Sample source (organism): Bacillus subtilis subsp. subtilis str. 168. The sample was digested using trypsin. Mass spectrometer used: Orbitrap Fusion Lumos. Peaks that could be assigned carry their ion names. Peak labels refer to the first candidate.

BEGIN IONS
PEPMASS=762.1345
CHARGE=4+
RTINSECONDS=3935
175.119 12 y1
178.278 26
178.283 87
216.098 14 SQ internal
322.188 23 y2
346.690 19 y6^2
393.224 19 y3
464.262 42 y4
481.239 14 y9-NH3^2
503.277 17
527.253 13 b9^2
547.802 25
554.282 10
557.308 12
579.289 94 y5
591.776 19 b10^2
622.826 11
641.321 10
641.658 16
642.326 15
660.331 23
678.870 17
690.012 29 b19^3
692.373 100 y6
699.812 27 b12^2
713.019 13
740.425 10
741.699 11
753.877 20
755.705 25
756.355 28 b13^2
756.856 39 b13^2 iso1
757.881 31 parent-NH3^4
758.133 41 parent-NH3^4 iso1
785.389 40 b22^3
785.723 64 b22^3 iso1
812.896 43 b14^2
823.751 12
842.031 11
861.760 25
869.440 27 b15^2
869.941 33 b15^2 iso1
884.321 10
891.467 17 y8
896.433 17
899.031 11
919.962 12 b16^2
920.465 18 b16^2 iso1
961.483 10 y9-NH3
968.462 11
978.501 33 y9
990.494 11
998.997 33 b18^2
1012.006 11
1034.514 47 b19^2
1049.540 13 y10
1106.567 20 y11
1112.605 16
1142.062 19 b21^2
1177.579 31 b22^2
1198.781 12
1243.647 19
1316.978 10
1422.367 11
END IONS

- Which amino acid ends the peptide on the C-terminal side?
  R (arginine).

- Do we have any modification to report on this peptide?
  No modification to report.

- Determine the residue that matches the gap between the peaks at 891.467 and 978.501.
  Subtraction gives 87.034, which matches the residue mass of serine (S) (87.032).

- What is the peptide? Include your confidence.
  KKADFNYDAESEIIITTGASQAIDAAFR
Confidence: 0.99
Other possibilities: n/a

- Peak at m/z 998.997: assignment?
  At m/z 998.997 the ion is b18^2, which denotes the first 18 residues (KKADFNYDAESEIIITTG), charge 2+.

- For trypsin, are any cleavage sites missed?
  Cleavage was missed after K1 and K2, for a total of 2.